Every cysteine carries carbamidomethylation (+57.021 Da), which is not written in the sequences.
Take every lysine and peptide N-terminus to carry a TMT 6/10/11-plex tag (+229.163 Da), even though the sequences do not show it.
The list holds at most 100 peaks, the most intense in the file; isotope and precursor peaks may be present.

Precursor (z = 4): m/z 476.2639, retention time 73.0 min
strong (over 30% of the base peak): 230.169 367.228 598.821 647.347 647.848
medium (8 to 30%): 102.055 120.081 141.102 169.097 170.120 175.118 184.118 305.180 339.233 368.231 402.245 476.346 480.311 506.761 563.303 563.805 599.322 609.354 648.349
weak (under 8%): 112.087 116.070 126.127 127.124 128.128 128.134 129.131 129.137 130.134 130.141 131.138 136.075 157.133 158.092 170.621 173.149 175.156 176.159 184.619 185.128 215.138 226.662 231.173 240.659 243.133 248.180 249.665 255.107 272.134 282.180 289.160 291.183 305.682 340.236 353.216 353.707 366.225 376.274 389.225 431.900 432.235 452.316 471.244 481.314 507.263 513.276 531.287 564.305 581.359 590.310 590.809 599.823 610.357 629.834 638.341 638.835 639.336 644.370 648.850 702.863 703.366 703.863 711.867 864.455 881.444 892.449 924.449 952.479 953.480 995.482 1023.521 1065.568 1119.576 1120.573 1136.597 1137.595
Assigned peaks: nothing assigned
First choice: no peptide assigned

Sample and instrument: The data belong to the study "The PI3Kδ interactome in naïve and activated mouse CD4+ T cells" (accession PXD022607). organism=Mus musculus. Recorded for this sample: material: CD4+ T cell blasts; extract: streptavidin affinity purification; mixed: p110δ-AviTag vs control pull-down, unstimulated vs TCR-stimulated. Proteolysis was carried out with trypsin. These are HCD spectra acquired on Q Exactive Plus.